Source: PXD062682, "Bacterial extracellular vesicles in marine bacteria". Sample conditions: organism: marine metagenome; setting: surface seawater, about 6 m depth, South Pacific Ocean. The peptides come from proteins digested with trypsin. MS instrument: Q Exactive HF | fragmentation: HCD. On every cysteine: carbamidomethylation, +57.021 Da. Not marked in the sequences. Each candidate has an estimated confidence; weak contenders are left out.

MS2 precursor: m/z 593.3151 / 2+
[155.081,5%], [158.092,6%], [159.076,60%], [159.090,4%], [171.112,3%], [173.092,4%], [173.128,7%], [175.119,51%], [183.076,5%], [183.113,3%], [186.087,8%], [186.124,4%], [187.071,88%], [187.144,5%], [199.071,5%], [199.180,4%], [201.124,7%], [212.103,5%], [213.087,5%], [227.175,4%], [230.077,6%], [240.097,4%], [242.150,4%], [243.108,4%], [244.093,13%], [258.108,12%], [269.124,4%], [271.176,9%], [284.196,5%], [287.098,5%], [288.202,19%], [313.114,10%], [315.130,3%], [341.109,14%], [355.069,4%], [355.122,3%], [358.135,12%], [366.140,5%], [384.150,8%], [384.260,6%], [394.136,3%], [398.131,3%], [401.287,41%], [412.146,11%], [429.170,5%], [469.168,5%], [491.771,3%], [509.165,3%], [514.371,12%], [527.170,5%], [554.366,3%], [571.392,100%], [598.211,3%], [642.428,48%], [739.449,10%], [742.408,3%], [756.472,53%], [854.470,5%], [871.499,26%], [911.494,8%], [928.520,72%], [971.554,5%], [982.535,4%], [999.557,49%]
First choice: GEAGDNAGILLR
ID confidence: 99%
Close rivals: n/a
Modified residues: none | Molecular formula: C49H84N16O18 | Bond coverage: 10 of 11 | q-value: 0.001 | Observed mass: 1184.616 Da
Explained peaks: 571.392 -> y5+; 187.071 -> b2+; 928.520 -> y9+; 159.076 -> a2+; 756.472 -> y7+; 175.119 -> y1+; 999.557 -> y10+; 642.428 -> y6+; 401.287 -> y3+; 871.499 -> y8+; 288.202 -> y2+; 244.093 -> internal AGD; 258.108 -> b3+; 358.135 -> internal AGDN; 514.371 -> y4+; 412.146 -> b5-H2O+; 739.449 -> y7-NH3+; 271.176 -> y2-NH3+; 911.494 -> y9-NH3+; 186.087 -> internal NA; 230.077 -> internal DN; 158.092 -> y1-NH3+; 384.260 -> y3-NH3+; 854.470 -> y8-NH3+; 527.170 -> b6-NH3+; 287.098 -> internal GDN; 284.196 -> internal GIL; 243.108 -> internal NAG; 240.097 -> b3-H2O+; 982.535 -> y10-NH3+; 199.180 -> internal IL-CO; 227.175 -> internal IL; 242.150 -> internal AGI; 171.112 -> internal GI; 554.366 -> y5-NH3+; 315.130 -> b4+; 598.211 -> b7-NH3+; 491.771 -> y10-NH3++